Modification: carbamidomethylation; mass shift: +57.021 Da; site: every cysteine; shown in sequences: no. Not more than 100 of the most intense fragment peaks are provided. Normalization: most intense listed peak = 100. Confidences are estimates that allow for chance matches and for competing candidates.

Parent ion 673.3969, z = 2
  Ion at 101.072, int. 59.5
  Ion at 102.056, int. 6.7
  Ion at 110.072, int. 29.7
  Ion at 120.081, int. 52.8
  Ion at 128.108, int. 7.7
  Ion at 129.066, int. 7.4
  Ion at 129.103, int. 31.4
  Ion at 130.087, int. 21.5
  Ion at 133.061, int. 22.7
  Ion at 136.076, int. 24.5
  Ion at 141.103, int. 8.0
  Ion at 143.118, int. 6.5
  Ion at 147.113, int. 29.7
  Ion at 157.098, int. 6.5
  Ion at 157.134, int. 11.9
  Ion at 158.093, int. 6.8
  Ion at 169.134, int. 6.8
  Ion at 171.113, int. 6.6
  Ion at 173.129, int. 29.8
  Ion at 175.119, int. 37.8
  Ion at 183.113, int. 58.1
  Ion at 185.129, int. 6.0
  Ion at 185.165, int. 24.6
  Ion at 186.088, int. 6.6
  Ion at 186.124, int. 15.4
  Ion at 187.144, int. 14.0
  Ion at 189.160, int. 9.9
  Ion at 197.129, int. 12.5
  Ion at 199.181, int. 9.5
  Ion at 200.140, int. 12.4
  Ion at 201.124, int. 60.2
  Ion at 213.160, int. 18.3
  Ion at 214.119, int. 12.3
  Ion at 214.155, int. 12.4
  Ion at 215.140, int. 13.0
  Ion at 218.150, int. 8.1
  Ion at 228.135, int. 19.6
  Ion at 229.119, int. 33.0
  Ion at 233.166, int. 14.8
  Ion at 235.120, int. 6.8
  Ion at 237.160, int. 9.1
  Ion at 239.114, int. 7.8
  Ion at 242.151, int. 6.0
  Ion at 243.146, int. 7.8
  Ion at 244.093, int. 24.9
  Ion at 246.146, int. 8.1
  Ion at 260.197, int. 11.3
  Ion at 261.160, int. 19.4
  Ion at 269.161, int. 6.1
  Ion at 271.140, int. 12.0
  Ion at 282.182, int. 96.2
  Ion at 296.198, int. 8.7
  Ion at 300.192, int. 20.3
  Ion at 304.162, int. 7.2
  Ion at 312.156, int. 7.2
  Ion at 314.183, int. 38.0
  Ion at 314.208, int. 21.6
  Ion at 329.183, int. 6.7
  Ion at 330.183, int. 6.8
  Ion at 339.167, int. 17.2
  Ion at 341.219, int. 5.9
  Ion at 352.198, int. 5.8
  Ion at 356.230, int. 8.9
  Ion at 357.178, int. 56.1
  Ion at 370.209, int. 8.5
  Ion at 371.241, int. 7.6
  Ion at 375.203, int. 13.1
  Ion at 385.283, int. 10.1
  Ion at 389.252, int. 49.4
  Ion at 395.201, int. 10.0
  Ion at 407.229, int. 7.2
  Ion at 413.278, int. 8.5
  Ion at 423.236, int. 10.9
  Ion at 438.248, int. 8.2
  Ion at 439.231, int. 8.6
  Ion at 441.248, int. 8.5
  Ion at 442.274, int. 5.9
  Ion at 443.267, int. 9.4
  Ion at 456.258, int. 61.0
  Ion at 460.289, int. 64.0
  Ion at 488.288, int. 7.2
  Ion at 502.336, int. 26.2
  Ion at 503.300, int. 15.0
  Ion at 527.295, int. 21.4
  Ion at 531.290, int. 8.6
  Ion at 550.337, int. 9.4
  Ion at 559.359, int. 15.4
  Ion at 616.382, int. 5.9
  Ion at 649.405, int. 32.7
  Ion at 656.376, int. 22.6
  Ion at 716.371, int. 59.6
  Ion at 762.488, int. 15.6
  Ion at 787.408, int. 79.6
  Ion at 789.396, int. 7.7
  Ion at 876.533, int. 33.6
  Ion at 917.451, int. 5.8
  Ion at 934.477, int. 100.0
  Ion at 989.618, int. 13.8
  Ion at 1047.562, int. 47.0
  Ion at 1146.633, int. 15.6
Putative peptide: LDQINLFLK(gg)K, very strong, 99%
Molecular formula: C62H104N16O17
Explained intensity: 29%
From protein: Intermembrane lipid transfer protein VPS13B (VPS13B, Q7Z7G8)
Residues: 2060-2069
Organism: Homo sapiens
Precursor neutral mass: 1344.779 Da
Order taken from the database: L1-D2
Peak labels: 101.072 imm. Q, 120.081 imm. F, 129.103 y1-H2O, 130.087 y1-NH3, 147.113 y1, 201.124 a2, 229.119 b2, 329.183 a3, 339.167 b3-H2O, 341.219 int(INL), 357.178 b3, 371.241 y2-H2O, 375.203 int(NLF), 389.252 y2, 488.288 int(INLF), 502.336 y3, 503.300 int(FLK(gg)), 616.382 int(LFLK(gg)), 649.405 y4, 762.488 y5, 876.533 y6, 989.618 y7
Likely also present: VTVLFAGQNIER [z=2] - 175.119 y1, 300.192 b3, 304.162 y2, 413.278 b4, 531.290 y4, 716.371 y6, 787.408 y7, 934.477 y8, 1047.562 y9, 1146.633 y10

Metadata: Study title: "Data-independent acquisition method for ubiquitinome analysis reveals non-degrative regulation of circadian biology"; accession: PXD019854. Sample from Homo sapiens. The sample: strain: U2OS; material: cells; treatment: MG132 (proteasome inhibitor); dose: 10 µM; time: 4 h; medium: DMEM with 10% fetal bovine serum; extract: diGly (K-ε-GG) antibody enrichment; fraction: pool P1. The peptides come from proteins digested with trypsin. Acquisition: HCD on Q Exactive.